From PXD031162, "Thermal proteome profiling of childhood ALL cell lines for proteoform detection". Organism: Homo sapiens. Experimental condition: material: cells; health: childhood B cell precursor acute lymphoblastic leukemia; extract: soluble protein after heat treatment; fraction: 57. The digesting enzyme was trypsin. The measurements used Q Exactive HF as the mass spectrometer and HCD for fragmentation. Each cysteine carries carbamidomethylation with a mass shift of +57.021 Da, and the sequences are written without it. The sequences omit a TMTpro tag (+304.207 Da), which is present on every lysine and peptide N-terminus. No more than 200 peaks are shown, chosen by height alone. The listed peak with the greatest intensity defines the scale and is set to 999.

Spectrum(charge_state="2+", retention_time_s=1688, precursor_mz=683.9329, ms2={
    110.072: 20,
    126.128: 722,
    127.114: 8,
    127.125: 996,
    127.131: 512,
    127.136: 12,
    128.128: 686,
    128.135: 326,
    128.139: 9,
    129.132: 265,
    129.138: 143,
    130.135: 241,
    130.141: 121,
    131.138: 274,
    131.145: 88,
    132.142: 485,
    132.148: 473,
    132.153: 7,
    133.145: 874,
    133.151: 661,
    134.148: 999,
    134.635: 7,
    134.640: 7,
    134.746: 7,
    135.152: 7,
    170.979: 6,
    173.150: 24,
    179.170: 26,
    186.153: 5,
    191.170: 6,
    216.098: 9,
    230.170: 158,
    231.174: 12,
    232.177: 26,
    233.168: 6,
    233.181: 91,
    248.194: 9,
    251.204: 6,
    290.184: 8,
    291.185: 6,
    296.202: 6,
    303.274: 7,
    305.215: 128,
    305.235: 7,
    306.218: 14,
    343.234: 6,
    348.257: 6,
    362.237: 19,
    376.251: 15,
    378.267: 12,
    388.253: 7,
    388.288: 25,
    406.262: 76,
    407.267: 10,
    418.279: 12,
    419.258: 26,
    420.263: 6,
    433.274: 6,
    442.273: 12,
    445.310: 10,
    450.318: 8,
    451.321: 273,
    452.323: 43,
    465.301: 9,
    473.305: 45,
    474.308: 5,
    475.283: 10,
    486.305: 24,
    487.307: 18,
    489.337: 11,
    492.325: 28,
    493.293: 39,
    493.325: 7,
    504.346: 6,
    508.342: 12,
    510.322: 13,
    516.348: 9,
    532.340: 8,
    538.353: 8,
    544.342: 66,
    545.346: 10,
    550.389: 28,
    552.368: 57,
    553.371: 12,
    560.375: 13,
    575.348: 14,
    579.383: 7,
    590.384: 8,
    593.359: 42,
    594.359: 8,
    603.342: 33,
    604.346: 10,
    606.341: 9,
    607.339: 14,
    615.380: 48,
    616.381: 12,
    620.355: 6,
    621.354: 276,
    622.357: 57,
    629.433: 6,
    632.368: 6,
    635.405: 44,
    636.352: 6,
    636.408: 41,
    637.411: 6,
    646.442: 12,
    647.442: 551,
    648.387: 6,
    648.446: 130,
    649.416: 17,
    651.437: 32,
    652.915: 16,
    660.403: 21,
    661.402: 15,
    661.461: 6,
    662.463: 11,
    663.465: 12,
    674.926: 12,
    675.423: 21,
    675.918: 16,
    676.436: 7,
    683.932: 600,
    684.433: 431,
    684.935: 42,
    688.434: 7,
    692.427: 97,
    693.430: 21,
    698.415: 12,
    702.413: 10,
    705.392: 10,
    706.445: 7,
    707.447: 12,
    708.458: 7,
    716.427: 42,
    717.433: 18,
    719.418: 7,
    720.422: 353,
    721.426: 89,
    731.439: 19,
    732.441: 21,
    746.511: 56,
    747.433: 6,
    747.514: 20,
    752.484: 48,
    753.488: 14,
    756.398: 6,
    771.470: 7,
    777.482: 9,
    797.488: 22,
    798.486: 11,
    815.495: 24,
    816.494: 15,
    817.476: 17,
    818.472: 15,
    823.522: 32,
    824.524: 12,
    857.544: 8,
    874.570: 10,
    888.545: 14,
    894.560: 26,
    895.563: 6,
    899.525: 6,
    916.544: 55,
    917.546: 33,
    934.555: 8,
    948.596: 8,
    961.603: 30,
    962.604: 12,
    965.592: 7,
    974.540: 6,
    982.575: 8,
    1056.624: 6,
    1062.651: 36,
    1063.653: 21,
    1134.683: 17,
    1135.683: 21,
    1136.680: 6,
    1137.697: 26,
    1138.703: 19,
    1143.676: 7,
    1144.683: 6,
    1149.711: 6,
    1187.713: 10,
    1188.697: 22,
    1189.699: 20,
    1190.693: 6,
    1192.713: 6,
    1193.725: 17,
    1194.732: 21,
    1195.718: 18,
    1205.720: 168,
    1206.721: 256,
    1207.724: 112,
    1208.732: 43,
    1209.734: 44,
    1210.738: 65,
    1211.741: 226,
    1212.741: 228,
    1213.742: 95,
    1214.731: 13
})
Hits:
#1 TSQVPVK	99%
Mods: only the fixed ones
Monoisotopic mass: 1365.8477 Da
Precursor mass error: +2.6 ppm
Bonds covered: 6 of 6
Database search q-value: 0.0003
From protein: BTB/POZ domain-containing protein KCTD5 (KCTD5, Q9NXV2)
Position in protein: 149-155
Measured neutral mass: 1365.851 Da
Residues whose order the peaks leave open: none
Peak assignments:
451.321  y1
550.389  y2
647.442  y3
746.511  y4
874.570  y5
961.603  y6
406.262  b1
493.293  b2
621.354  b3
720.422  b4
817.476  b5
916.544  b6
629.433  y3-H2O
857.544  y5-NH3
475.283  b2-H2O
603.342  b3-H2O
702.413  b4-H2O
899.525  b6-NH3
378.267  a1
465.301  a2
593.359  a3
692.427  a4
888.545  a6
674.926  p-H2O^2
675.423  p-NH3^2
683.932  p^2
216.098  int SQ
305.215  tag ion
126.128  reporter ion
127.125  reporter ion
127.131  reporter ion
127.136  reporter ion
128.128  reporter ion
128.135  reporter ion
128.139  reporter ion
129.132  reporter ion
129.138  reporter ion
130.135  reporter ion
130.141  reporter ion
131.138  reporter ion
131.145  reporter ion
132.142  reporter ion
132.148  reporter ion
132.153  reporter ion
133.145  reporter ion
133.151  reporter ion
134.148  reporter ion
135.152  reporter ion
306.218  tag ion iso1
407.267  b1 iso1
452.323  y1 iso1
594.359  a3 iso1
604.346  b3-H2O iso1
622.357  b3 iso1
648.446  y3 iso1
684.433  p^2 iso1
684.935  p^2 iso2
693.430  a4 iso1
721.426  b4 iso1
747.514  y4 iso1
917.546  b6 iso1
962.604  y6 iso1